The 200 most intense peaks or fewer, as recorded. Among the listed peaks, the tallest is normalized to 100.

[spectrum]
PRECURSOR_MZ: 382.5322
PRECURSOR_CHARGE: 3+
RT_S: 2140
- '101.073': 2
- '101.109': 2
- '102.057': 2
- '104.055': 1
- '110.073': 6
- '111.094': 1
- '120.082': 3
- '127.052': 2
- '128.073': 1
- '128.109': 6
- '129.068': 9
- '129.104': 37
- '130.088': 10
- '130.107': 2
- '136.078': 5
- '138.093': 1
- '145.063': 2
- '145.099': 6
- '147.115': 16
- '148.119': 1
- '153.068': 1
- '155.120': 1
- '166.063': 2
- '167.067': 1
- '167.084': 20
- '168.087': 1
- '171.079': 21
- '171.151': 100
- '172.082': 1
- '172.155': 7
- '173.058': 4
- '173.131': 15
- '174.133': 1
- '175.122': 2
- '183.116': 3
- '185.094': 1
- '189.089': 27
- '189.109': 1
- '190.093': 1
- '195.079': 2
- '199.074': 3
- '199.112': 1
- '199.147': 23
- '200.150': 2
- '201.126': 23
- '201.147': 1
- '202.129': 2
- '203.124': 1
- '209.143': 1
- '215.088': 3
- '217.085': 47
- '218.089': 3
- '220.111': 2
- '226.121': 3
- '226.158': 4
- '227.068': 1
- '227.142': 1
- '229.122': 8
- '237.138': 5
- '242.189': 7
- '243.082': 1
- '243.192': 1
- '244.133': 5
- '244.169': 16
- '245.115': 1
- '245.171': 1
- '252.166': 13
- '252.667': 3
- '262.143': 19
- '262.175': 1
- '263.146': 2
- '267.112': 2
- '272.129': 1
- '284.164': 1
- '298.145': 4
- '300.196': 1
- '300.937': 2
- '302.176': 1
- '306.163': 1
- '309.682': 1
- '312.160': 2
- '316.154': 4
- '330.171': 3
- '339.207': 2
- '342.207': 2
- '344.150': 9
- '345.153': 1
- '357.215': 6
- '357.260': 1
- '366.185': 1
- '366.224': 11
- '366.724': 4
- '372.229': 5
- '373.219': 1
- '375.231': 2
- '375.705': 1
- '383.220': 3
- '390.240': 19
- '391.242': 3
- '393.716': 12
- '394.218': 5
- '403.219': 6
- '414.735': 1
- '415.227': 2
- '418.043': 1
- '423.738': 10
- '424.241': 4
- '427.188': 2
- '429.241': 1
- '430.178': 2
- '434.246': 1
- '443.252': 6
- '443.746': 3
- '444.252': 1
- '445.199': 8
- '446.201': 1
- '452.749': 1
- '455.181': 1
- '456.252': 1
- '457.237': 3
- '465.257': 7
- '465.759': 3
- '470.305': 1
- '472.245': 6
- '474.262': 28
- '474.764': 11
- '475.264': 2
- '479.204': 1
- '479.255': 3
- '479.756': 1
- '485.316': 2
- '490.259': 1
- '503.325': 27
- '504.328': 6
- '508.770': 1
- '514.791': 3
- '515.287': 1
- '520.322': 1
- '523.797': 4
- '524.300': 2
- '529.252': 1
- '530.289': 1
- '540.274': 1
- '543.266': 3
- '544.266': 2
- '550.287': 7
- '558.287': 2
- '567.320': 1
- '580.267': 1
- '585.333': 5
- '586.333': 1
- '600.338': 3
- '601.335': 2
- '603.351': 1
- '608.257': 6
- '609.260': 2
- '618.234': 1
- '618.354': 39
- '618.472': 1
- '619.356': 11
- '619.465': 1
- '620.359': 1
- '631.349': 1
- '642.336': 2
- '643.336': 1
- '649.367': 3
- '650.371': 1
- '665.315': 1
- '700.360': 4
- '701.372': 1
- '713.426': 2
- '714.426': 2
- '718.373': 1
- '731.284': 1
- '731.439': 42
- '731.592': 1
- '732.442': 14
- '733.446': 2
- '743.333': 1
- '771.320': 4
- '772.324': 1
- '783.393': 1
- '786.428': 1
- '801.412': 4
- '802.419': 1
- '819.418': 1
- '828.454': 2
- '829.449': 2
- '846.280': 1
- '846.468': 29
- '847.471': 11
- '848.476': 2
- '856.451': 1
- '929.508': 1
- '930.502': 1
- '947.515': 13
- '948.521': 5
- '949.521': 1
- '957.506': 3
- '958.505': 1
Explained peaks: y1 147.115, y2 244.169, y4 520.322, y5 649.367, y6 786.428, y6++ 393.716, y7++ 443.252, y8++ 508.770, y1-H2O 129.104, y1-NH3 130.088, y2-H2O 226.158, y2-NH3 227.142, y5-H2O 631.349, y7-H2O++ 434.246, b2-H2O 243.082, b5-H2O 608.257, b6-H2O 771.320, a1 102.057, imm. K 101.109, imm. M 104.055, imm. H 110.073, imm. Y 136.078, y1-H2O 13C 130.107, y1 13C 148.119, y2 13C 245.171, y6++ 13C 394.218, b5-H2O 13C 609.260, y5 13C 650.371, b6-H2O 13C 772.324
Peptide: EMVHEYLPK - 0.90
Theoretical neutral mass: 1144.5587 Da
Bonds covered: 7 of 8
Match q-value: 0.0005
Neutral mass: 1144.575 Da
Residues the ladder does not order: Y6-L7
Likely interfering peptide: VVTDLDLKDK, charge 3, m/z 382.56; its peaks: b2 199.147, y2 262.143, b3 300.196, y3 390.240, b4 415.227, y4 503.325, y5 618.354, b6 643.336, y6 731.439, y7 846.468, y8 947.515

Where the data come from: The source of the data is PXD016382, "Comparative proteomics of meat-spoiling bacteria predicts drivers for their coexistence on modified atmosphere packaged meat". Sample details: material: bacterial cells; medium: meat simulation medium; time: exponential growth phase. Digested with trypsin. The spectra come from Q Exactive HF-X, and fragmentation was by HCD.